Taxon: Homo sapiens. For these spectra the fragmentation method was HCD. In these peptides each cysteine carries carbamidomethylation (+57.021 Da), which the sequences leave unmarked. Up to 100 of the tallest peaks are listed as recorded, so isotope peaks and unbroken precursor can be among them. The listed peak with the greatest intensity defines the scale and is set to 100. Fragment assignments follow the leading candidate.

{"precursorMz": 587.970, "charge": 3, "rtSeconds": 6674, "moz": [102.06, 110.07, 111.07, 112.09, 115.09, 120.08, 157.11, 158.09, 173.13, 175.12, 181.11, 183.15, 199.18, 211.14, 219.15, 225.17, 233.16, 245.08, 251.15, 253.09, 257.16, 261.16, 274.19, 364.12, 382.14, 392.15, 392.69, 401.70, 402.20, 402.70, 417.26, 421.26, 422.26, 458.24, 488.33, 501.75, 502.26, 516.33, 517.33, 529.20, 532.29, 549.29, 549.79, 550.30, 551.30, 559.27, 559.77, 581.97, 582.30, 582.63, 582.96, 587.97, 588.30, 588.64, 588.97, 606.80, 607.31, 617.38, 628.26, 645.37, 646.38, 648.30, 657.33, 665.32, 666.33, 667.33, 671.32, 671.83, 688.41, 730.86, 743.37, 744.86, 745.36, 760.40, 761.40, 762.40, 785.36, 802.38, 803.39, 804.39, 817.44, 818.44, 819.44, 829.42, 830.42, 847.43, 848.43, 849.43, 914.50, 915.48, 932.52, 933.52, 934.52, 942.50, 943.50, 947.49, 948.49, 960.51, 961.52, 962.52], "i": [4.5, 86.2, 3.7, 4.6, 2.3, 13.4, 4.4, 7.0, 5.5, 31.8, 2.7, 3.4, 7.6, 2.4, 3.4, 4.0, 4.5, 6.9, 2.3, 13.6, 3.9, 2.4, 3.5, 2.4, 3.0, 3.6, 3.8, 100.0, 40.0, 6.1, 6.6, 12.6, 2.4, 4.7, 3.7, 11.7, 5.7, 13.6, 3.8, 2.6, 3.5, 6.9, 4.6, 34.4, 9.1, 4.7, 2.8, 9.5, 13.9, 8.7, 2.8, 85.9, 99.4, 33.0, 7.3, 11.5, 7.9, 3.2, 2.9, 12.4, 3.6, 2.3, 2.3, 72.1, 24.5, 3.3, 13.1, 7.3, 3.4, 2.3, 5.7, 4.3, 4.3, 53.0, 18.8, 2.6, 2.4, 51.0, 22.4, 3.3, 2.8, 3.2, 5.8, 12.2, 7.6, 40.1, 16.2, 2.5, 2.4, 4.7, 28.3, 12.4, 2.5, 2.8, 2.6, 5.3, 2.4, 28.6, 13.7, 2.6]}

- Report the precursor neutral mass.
  The m/z less the proton mass (1.00728), all multiplied by 3, is 1760.888 Da.

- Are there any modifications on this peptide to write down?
  No, none.

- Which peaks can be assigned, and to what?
  401.70 y6++, 588.30 precursor+++ isotope, 110.07 imm(H), 587.97 precursor+++, 665.32 y5, 760.40 b6, 802.38 y6, 847.43 b7, 402.20 y6++ isotope, 550.30 y4, 588.64 precursor+++ 2nd isotope, 175.12 y1, 960.51 b8, 932.52 a8, 666.33 y5 isotope, 803.39 y6 isotope, 761.40 b6 isotope, 848.43 b7 isotope, 582.30 precursor-NH3+++, 961.52 b8 isotope, 253.09 int. HD, 516.33 b4, 120.08 imm(F), 671.32 b11++, 421.26 y3, 645.37 b5, 933.52 a8 isotope, 829.42 b7-H2O, 501.75 y8++, 606.80 b10++, 581.97 precursor-H2O+++, 551.30 y4 isotope, 582.63 precursor-NH3+++ isotope, 607.31 b10++ isotope, 830.42 b7-H2O isotope, 588.97 precursor+++ 3rd isotope, 671.83 b11++ isotope, 158.09 y1-NH3, 245.08 int. ED, 549.29 b9++, 417.26 b3, 402.70 y6++ 2nd isotope, 819.44 a7, 502.26 y8++ isotope, 743.37 b6-NH3, 559.27 y9++, 458.24 y7++, 549.79 b9++ isotope, 112.09 imm(R-NH3), 102.06 imm(E), 233.16 int. LF-CO, 157.11 y1-H2O, 745.36 b12++ isotope, 744.86 b12++, 257.16 y2-NH3, 392.69 y6-H2O++, 517.33 b4 isotope, 111.07 imm(H) isotope, 488.33 a4, 392.15 int. DEF, 646.38 b5 isotope, 274.19 y2, 532.29 y4-H2O, 804.39 y6 2nd isotope, 667.33 y5 2nd isotope, 617.38 a5, 382.14 int. HDE, 559.77 y9++ isotope, 582.96 precursor-NH3+++ 2nd isotope, 942.50 b8-H2O, 943.50 b8-H2O isotope, 962.52 b8 2nd isotope, 529.20 int. HDEF, 762.40 b6 2nd isotope, 849.43 b7 2nd isotope, 934.52 a8 2nd isotope, 261.16 int. LF, 422.26 y3 isotope, 364.12 int. HDE-H2O, 785.36 y6-NH3, 251.15 int. IH, 648.30 y5-NH3

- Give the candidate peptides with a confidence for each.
  1. RLFVEDSIHDEFVR, 99%

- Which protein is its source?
  Cytosolic 10-formyltetrahydrofolate dehydrogenase (ALDH1L1, O75891), residues 712 to 725.